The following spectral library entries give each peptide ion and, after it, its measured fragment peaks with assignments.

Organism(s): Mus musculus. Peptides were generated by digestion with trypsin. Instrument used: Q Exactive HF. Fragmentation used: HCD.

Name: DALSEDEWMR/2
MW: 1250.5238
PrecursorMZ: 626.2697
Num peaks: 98
141.066 2
147.113 2
148.097 1
157.134 1
159.077 27 a2
159.092 1 immonium W
167.082 2
171.113 2
173.129 6 int(LS-CO)
175.119 13 y1
178.053 4
183.113 2 int(LS-H2O)
183.149 2
185.092 1
187.072 30 b2
189.087 2 int(SE-CO)
199.072 1 int(SE-H2O)
201.124 7 int(LS)
203.067 1
210.026 5
211.144 1
213.087 2
215.139 1
217.082 2 int(SE)
221.084 1
223.082 1
225.043 3
227.040 1
235.091 1
239.095 3
253.628 2
254.150 2
255.134 4
272.161 3 a3
282.145 1 b3-H2O
284.196 1
294.166 2
295.104 3
297.101 1
300.156 10 b3
305.060 8
306.159 5 y2
313.123 2
318.069 1
321.664 1
332.110 2 int(SED)
332.166 1
358.867 1
362.022 1
366.239 1
369.123 1
369.178 2 b4-H2O
369.670 3
374.120 1 int(EDE)
385.135 1
387.187 3 b4
401.286 2
417.176 1
445.193 1 int(LSED)
461.148 1 int(SEDE)
481.190 1
492.240 12 y3
506.248 2
514.231 2
514.372 2
554.759 1
582.264 1
586.623 3
586.957 2
600.270 1
600.771 2
601.404 4
603.273 2 y4-H2O
618.294 3
621.281 20 y4
629.215 1
634.259 4
647.228 2
700.471 2
713.725 3
728.406 2
736.309 23 y5
738.335 1
745.360 1
788.512 1
797.383 1
801.373 1
808.284 1
830.901 3
847.336 3 y6-H2O
865.351 29 y6
879.430 2
934.371 4 y7-H2O
935.372 4 y7-H2O iso1
952.384 100 y7
962.370 3
979.486 1
1065.467 15 y8
Assignment confidence: 99%

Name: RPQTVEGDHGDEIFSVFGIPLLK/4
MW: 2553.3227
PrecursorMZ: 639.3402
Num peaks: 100
147.113 7 y1
157.109 1
158.024 1
159.113 6 int(SV-CO)
173.129 2
175.119 2
177.102 1 int(FG-CO)
183.149 5 int(IP-CO)
187.108 2 int(SV)
205.097 2 int(FG)
211.144 12 int(IP)
215.128 2
217.097 8 int(FS-H2O)
219.150 4 int(VF-CO)
221.112 2
226.120 1 int(PQ)
228.171 2
235.108 3 int(FS)
235.671 2 y4++
242.186 1 y2-H2O
243.134 1 int(EI)
247.144 2 int(VF)
254.162 2 b2
260.197 10 y2
268.133 1
268.166 3 int(GIP)
273.160 1
305.053 10
305.074 2
316.166 1
318.182 2 int(FGI)
324.228 9 int(IPL)
330.181 1
342.241 1
373.281 1 y3
376.184 1
381.250 3 int(GIPL)
386.245 1
394.258 8 y7++
415.235 2 int(FGIP)
452.324 1 y4-H2O
466.340 1
470.335 60 y4
494.335 4
496.749 2
500.324 1
510.749 6 b9++
520.804 1
528.318 3
539.257 5 b10++
547.773 2
556.925 1 b15+++
557.263 2 b15+++ iso1
560.311 2
574.614 3
582.335 1 b5
583.417 6 y5
587.766 1 b11-H2O++
596.717 2
596.772 30 b11++
613.409 2
618.579 1
647.296 12
652.287 8 b12-H2O++
661.293 100 b12++
665.493 1
694.833 3
695.335 3
696.329 1
703.838 23
708.827 6 b13-H2O++
711.377 3 b6
717.835 71 b13++
722.376 5
722.458 3
768.865 1
777.374 5
782.363 3 b14-H2O++
787.509 54 y7
791.369 19 b14++
812.375 2
816.877 6
820.883 2
825.791 2
825.880 58 b15-H2O++
826.455 1
834.886 11 b15++
835.388 13 b15++ iso1
862.416 1
870.921 2
875.415 9 b16-H2O++
883.429 11 b8
886.580 5 y8
958.470 2
973.606 5 y9
986.466 2 b18++
1020.486 4 b9
1045.568 1
1052.935 1
1192.537 1 b11
Assignment confidence: 99%

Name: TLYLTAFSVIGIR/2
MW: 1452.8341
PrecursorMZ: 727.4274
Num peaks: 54
143.118 8
147.113 4
154.995 4
159.092 4
169.681 4
173.093 5 int(TA)
173.129 6
175.119 17 y1
185.092 5
187.072 5
187.108 6 int(SV)
187.145 59 a2
199.181 5
201.124 6
207.984 6
207.992 60
208.005 100
211.144 6
215.139 45 b2
217.134 5
218.150 4
221.128 5
232.112 6
235.108 7 int(FS)
249.160 17 int(LY-CO)
263.103 4
277.155 8 int(LY)
298.177 5
305.049 12
305.071 10
310.057 4
333.181 5
345.224 8 y3
359.028 5
360.192 11 b3-H2O
369.216 4
378.203 29 b3
402.246 8
458.309 11 y4
557.378 5 y5
644.410 20 y6
646.260 5
673.399 6
700.323 4
738.335 4
743.444 6
791.478 41 y7
862.515 39 y8
874.481 7
906.574 5
963.564 72 y9
998.389 4
1076.647 30 y10
1239.707 33 y11
Assignment confidence: 99%